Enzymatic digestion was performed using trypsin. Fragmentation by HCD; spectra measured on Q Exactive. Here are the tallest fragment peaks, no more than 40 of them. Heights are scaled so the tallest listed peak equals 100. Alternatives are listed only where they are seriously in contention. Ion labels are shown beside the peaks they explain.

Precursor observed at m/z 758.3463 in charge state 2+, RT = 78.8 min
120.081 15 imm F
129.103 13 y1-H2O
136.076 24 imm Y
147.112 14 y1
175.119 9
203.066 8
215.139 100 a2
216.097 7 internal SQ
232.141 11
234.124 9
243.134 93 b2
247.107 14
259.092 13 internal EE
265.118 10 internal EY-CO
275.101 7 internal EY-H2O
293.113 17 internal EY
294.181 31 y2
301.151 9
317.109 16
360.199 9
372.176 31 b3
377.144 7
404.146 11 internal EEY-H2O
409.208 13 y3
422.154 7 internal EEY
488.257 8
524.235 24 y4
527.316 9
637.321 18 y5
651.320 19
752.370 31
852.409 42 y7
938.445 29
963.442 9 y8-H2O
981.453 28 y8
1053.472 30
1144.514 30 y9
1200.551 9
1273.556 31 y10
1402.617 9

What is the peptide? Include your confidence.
{"IEEYESQIDDFK": "99%"}

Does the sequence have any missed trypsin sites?
Count: 0.

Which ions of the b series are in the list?
b2 and b3.

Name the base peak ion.
The peak at m/z 215.139 is a2: the first 2 residues (IE), charge 1+, minus CO.